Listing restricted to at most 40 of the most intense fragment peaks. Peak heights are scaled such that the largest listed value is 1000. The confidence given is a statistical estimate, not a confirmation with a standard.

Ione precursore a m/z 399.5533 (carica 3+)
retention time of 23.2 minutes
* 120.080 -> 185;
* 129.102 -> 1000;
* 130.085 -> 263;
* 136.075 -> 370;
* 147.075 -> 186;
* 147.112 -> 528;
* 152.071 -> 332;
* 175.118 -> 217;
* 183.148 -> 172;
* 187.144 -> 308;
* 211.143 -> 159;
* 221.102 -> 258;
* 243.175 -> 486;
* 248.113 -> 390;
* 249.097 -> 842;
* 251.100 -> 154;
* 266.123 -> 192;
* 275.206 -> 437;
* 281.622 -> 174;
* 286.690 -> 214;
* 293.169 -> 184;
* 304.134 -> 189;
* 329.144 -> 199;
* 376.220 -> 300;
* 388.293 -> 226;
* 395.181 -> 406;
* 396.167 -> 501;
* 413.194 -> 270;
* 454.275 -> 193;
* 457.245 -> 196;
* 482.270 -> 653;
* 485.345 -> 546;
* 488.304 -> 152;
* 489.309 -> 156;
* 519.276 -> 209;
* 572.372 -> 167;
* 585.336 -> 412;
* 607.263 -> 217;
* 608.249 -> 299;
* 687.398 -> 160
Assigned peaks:
immonium F	120.080
y1-H2O	129.102
y1-NH3	130.085
y1	147.112
internal PL-CO	183.148
internal PL	211.143
y4^2	243.175
b2-H2O	248.113
b2-NH3	249.097
b2	266.123
y2	275.206
y5^2	286.690
b5-H2O^2	304.134
y3	388.293
b3-H2O	395.181
b3-NH3	396.167
b3	413.194
y4	485.345
y5	572.372
b5-H2O	607.263
b5-NH3	608.249
y6	687.398
Putative peptide: QHFPDSPLKK
Match probability: 90%
Molecular formula: C55H85N15O15
Precursor error: +2.6 ppm
Bonds covered: 8 of 9
Order not shown by the fragments: Q1-H2

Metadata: The proteins were cleaved with trypsin. The spectra come from LTQ Orbitrap Elite, and fragmentation was by HCD.